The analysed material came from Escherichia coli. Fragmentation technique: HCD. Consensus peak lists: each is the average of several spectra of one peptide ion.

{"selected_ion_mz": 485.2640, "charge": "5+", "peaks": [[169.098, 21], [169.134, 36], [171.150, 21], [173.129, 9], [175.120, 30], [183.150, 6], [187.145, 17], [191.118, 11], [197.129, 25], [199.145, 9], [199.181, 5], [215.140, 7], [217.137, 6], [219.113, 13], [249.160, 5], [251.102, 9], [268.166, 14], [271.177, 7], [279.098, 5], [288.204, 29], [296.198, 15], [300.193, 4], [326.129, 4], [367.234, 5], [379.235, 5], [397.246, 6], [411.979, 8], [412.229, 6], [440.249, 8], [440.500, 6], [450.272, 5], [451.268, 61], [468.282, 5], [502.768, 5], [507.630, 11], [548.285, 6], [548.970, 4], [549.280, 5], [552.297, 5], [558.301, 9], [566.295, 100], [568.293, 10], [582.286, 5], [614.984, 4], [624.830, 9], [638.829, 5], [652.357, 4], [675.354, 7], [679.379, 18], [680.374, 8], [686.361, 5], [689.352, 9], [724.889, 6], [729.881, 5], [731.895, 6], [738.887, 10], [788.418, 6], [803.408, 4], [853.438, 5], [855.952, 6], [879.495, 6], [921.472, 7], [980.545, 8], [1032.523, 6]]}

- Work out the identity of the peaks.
  m/z 169.098: b(2)
m/z 169.134: PV-CO internal
m/z 171.150: VV-CO internal
m/z 175.120: y(1)
m/z 187.145: TI-CO internal
m/z 197.129: PV internal
m/z 199.145: VV internal
m/z 215.140: TI internal
m/z 251.102: DY-CO internal
m/z 268.166: b(3)
m/z 271.177: y(2)-NH3
m/z 279.098: DY internal
m/z 288.204: y(2)
m/z 296.198: PVV internal
m/z 300.193: VVT internal
m/z 326.129: MGH internal
m/z 367.234: b(4)
m/z 397.246: PVVT internal
m/z 440.249: y(7)++
m/z 450.272: b(5)-H2O
m/z 451.268: y(3)
m/z 468.282: b(5)
m/z 548.285: y(4)-H2O
m/z 566.295: y(4)
m/z 679.379: y(5)
m/z 680.374: y(5) isotope
m/z 855.952: y(15)++
m/z 879.495: y(7)
m/z 921.472: y(16)++
m/z 980.545: y(8)

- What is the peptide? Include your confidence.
  #1 APVVTIMGHVDHGKTSLLDYIR, probability 0.99